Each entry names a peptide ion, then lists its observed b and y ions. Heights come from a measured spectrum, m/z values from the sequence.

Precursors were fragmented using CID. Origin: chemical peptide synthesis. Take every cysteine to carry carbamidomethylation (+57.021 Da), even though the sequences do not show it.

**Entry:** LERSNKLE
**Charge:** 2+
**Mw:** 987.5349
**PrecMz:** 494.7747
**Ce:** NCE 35
|m/z|intensità|assegnazione|
|---:|---:|---:|
|841.489|0.02|b7|
|746.416|0.02|y6|
|728.405|0.33|b6|
|600.310|0.05|b5|
|486.267|0.37|b4|
|438.233|0.03|y7++|
|421.248|1.00|b7++|
|399.235|0.06|b3|
|389.239|0.03|y3|
|373.711|0.11|y6++|
|364.706|0.08|b6++|
|300.659|0.02|b5++|
|261.145|0.16|y2|
|243.134|0.02|b2|
|148.060|0.02|y1|

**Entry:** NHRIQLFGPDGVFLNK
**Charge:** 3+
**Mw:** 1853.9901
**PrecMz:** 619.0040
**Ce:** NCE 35
|m/z|intensità|assegnazione|
|---:|---:|---:|
|1206.652|0.07|y11|
|1093.568|0.23|y10|
|966.527|0.34|b8|
|946.499|0.98|y9|
|909.505|0.36|b7|
|889.478|0.67|y8|
|870.981|0.04|y15++|
|854.950|0.25|b15++|
|802.451|0.61|y14++|
|797.928|0.41|b14++|
|792.425|0.20|y7|
|762.437|0.36|b6|
|741.386|0.37|b13++|
|724.401|0.06|y13++|
|677.398|0.42|y6|
|667.852|0.38|b12++|
|649.353|0.21|b5|
|603.830|0.10|y11++|
|589.807|0.33|b10++|
|547.287|0.24|y10++|
|532.293|0.07|b9++|
|521.294|0.39|b4|
|483.767|0.47|b8++|
|473.753|0.27|y9++|
|455.256|0.61|b7++|
|445.243|1.00|y8++|
|408.210|0.10|b3|
|381.722|0.72|b6++|
|374.240|0.15|y3|
|339.203|0.03|y6++|
|325.180|0.42|b5++|
|261.156|0.16|y2|
|252.109|0.11|b2|

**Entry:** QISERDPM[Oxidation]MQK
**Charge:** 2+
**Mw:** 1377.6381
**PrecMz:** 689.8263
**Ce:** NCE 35
|m/z|intensità|assegnazione|
|---:|---:|---:|
|1250.587|0.01|y10|
|1232.540|0.04|b10|
|1137.503|0.05|y9|
|1104.481|0.04|b9|
|973.441|0.02|b8|
|921.428|0.04|y7|
|826.405|0.03|b7|
|765.327|0.02|y6|
|729.353|1.00|b6|
|650.300|1.00|y5|
|625.797|0.08|y10++|
|616.774|0.10|b10++|
|614.326|0.03|b5|
|569.255|0.06|y9++|
|553.247|0.01|y4|
|552.744|0.04|b9++|
|525.739|0.02|y8++|
|487.224|0.01|b8++|
|458.225|0.01|b4|
|406.212|0.03|y3|
|275.171|0.01|y2|

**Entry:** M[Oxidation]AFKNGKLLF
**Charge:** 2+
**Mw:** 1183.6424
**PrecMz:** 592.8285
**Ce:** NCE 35
|m/z|intensità|assegnazione|
|---:|---:|---:|
|966.577|0.41|y8|
|906.487|0.47|b8|
|819.509|0.71|y7|
|793.403|0.12|b7|
|691.414|1.00|y6|
|577.371|0.06|y5|
|520.349|0.06|y4|
|519.311|0.18|y9++|
|483.792|0.35|y8++|
|453.747|0.06|b8++|
|410.258|0.06|y7++|
|366.148|0.71|b3|
|219.080|0.35|b2|

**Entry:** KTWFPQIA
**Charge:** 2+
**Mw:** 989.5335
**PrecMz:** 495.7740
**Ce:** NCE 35
|m/z|intensità|assegnazione|
|---:|---:|---:|
|901.493|0.07|b7|
|788.409|0.37|b6|
|761.398|0.02|y6|
|660.350|0.02|b5|
|575.319|0.09|y5|
|563.298|0.34|b4|
|451.250|1.00|b7++|
|428.250|0.39|y4|
|416.229|0.09|b3|
|394.708|0.16|b6++|
|203.139|0.07|y2|

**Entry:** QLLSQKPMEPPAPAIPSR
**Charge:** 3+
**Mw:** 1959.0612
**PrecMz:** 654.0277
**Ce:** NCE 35
|m/z|intensità|assegnazione|
|---:|---:|---:|
|1320.698|0.01|b12|
|1055.555|0.15|b9|
|1034.563|0.01|y10|
|916.509|0.04|y17++|
|905.520|0.12|y9|
|893.482|0.03|b17++|
|859.967|0.36|y16++|
|849.966|0.16|b16++|
|808.468|0.16|y8|
|803.424|0.19|y15++|
|801.440|0.04|b15++|
|795.472|0.09|b7|
|759.909|0.05|y14++|
|744.898|0.03|b14++|
|711.415|0.05|y7|
|709.379|0.02|b13++|
|698.420|0.01|b6|
|695.879|0.05|y13++|
|660.853|0.02|b12++|
|640.378|0.32|y6|
|631.832|0.15|y12++|
|625.334|0.03|b11++|
|583.305|0.04|y11++|
|576.808|0.09|b10++|
|570.325|0.08|b5|
|543.325|0.04|y5|
|528.281|0.04|b9++|
|517.785|0.02|y10++|
|472.288|0.04|y4|
|453.264|1.00|y9++|
|442.266|0.02|b4|
|404.737|0.04|y8++|
|359.204|0.08|y3|
|356.211|0.01|y7++|
|355.234|0.03|b3|
|320.692|0.12|y6++|
|242.150|0.02|b2|

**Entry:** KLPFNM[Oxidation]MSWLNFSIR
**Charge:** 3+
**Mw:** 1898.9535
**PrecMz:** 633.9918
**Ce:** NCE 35
|m/z|intensità|assegnazione|
|---:|---:|---:|
|1525.733|0.01|b12|
|1264.622|0.04|b10|
|1153.582|0.04|y9|
|1151.538|0.09|b9|
|1022.542|0.22|y8|
|965.458|0.09|b8|
|935.510|0.10|y7|
|886.437|0.09|y14++|
|878.426|0.15|b7|
|863.428|0.46|b14++|
|829.895|1.00|y13++|
|806.886|0.20|b13++|
|781.368|0.09|y12++|
|763.370|0.31|b12++|
|749.430|0.90|y6|
|747.386|0.08|b6|
|707.834|0.06|y11++|
|689.836|0.27|b11++|
|650.812|0.09|y10++|
|636.346|0.02|y5|
|600.350|0.21|b5|
|577.295|0.35|y9++|
|576.272|0.71|b9++|
|522.303|0.44|y4|
|511.775|0.15|y8++|
|486.307|0.08|b4|
|483.233|0.05|b8++|
|468.259|0.21|y7++|
|439.717|0.11|b7++|
|375.235|0.46|y3|
|374.197|0.11|b6++|
|318.677|0.06|y5++|
|300.679|0.02|b5++|
|288.203|0.11|y2|
|261.655|0.09|y4++|
|243.657|0.05|b4++|
|242.186|0.15|b2|

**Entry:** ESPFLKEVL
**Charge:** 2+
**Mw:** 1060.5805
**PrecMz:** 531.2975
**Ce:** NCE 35
|m/z|intensità|assegnazione|
|---:|---:|---:|
|932.545|0.02|y8|
|930.493|0.19|b8|
|845.513|0.18|y7|
|831.425|0.03|b7|
|748.460|0.02|y6|
|601.392|0.11|y5|
|574.287|0.06|b5|
|488.308|0.41|y4|
|465.750|0.60|b8++|
|461.203|0.02|b4|
|423.260|1.00|y7++|
|416.216|0.04|b7++|
|360.213|0.02|y3|
|231.170|0.06|y2|
|217.082|0.05|b2|

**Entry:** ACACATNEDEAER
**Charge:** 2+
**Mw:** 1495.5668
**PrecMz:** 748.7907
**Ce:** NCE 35
|m/z|intensità|assegnazione|
|---:|---:|---:|
|1322.462|0.22|b12|
|1265.506|0.70|y11|
|1194.469|0.70|y10|
|1193.420|0.09|b11|
|1122.383|0.13|b10|
|1034.438|0.78|y9|
|993.340|0.13|b9|
|963.401|1.00|y8|
|878.313|0.17|b8|
|862.354|0.78|y7|
|713.272|0.17|y12++|
|635.228|0.17|b6|
|633.257|0.30|y11++|
|619.268|0.52|y5|
|597.738|0.09|y10++|
|534.180|0.22|b5|
|504.241|0.26|y4|
|463.143|0.22|b4|
|375.199|0.22|y3|
|304.162|0.09|y2|
|303.112|0.22|b3|
|232.075|0.17|b2|

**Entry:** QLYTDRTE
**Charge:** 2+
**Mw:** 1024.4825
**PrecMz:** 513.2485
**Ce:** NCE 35
|m/z|intensità|assegnazione|
|---:|---:|---:|
|897.431|0.10|y7|
|878.437|0.09|b7|
|784.347|0.72|y6|
|777.389|0.03|b6|
|621.288|1.00|b5|
|520.236|0.65|y4|
|506.261|0.13|b4|
|449.219|0.13|y7++|
|439.722|0.06|b7++|
|405.213|0.53|b3|
|392.677|0.73|y6++|
|389.198|0.08|b6++|
|311.146|0.02|y5++|
|260.622|0.01|y4++|
|249.108|0.17|y2|
|242.150|0.24|b2|
|148.060|0.03|y1|

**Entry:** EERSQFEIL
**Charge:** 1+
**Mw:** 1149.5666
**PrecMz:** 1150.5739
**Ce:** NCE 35
|m/z|intensità|assegnazione|
|---:|---:|---:|
|1021.531|1.00|y8|
|1019.479|0.44|b8|
|906.395|0.71|b7|
|892.489|0.44|y7|
|777.353|0.10|b6|
|736.388|0.02|y6|
|630.284|0.05|b5|
|502.226|0.06|b4|
|415.194|0.08|b3|

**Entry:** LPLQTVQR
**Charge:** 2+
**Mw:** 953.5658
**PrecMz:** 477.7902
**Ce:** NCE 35
|m/z|intensità|assegnazione|
|---:|---:|---:|
|841.489|0.08|y7|
|780.461|0.01|b7|
|744.436|0.20|y6|
|631.352|0.13|y5|
|503.294|0.14|y4|
|452.287|0.04|b4|
|421.248|1.00|y7++|
|402.246|0.04|y3|
|372.722|0.04|y6++|
|324.228|0.03|b3|
|303.178|0.03|y2|
|211.144|0.07|b2|
|175.119|0.02|y1|